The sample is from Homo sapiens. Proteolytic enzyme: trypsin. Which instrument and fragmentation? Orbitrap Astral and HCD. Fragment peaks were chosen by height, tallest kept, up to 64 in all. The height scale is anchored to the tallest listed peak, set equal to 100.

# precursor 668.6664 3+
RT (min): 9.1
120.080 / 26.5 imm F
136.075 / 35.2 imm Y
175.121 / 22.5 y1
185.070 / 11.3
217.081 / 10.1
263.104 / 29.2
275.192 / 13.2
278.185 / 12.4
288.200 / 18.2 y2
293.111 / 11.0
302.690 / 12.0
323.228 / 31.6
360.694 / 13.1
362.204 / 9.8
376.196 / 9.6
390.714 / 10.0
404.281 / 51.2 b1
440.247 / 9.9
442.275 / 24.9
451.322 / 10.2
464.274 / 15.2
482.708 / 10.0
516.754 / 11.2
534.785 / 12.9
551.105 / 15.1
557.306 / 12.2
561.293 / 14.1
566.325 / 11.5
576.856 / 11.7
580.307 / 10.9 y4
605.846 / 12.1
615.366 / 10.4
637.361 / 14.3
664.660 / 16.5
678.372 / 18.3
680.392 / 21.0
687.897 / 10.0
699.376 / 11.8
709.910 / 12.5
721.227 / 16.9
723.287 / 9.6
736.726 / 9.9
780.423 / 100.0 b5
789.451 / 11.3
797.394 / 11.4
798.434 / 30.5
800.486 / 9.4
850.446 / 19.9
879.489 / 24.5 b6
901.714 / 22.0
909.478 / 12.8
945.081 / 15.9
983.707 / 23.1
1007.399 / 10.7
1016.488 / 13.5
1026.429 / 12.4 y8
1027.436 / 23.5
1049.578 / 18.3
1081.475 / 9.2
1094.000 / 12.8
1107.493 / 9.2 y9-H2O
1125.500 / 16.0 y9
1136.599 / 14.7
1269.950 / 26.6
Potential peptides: {"(tmtpro)-VFDGGVVDDESYEIR": 0.99}
PTMs: a TMTpro tag on the N-terminus; Precursor mass error: -1.7 ppm; Backbone bonds with an ion: 7 of 14; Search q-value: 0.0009; Protein match: cGMP-dependent 3',5'-cyclic phosphodiesterase (PDE2A, O00408); Position in protein: 444-458; Species: Homo sapiens